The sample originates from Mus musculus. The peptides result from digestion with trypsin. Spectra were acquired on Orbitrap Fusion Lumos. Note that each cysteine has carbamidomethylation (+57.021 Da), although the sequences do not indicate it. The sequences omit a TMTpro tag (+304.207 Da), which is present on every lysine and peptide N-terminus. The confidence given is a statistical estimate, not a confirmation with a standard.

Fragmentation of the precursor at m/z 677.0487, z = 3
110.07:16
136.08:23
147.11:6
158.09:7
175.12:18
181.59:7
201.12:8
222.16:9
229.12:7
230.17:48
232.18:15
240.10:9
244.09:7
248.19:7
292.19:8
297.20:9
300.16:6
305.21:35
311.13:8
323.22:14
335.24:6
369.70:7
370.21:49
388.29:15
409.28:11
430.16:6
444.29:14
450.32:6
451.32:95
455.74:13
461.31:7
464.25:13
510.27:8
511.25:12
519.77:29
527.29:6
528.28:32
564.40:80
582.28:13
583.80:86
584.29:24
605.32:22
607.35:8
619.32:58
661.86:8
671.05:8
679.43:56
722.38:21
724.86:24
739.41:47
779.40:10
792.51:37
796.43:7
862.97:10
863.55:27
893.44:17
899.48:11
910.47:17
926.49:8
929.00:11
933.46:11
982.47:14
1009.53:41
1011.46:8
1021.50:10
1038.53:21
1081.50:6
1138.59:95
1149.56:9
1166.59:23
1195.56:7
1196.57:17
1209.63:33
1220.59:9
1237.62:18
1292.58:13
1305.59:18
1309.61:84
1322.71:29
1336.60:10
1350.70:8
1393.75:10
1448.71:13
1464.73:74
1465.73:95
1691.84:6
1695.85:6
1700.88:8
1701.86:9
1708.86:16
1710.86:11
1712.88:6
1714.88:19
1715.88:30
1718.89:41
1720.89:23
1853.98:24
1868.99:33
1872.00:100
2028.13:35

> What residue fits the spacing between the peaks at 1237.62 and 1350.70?
The observed gap, 113.08, agrees with the residue mass of leucine or isoleucine (L/I), 113.08.

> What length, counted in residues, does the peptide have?
Length: 12 residues.

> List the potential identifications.
RYDGNQQALDLK
Certainty: very strong
Other contenders: none in contention

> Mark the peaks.
imm Y (136.08), internal-LD-CO (201.12), internal-LD (229.12), internal-ALD (300.16), tag ion (305.21), b3 2+ (370.21), y1 (451.32), b5 2+ (455.74), b1 (461.31), b6-NH3 2+ (511.25), b6 2+ (519.77), y2 (564.40), b7 2+ (583.80), b2-NH3 (607.35), b8 2+ (619.32), prec-H2O 3+ (671.05), y3 (679.43), b3-NH3 (722.38), b10-NH3 2+ (724.86), b3 (739.41), b4-NH3 (779.40), y4 (792.51), b4 (796.43), y5 (863.55), b5-NH3 (893.44), b5 (910.47), b6-NH3 (1021.50), b6 (1038.53), a7 (1138.59), b7-NH3 (1149.56), b7 (1166.59), a8 (1209.63), b8-NH3 (1220.59), b8 (1237.62), a9 (1322.71), b9 (1350.70), b10-NH3 (1448.71), b10 (1465.73)

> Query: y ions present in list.
y1, y2, y3, y4 and y5.

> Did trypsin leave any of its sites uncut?
Total missed: 1 (after R1).

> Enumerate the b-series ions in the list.
b1, b3, b4, b5, b6, b7, b8, b9 and b10.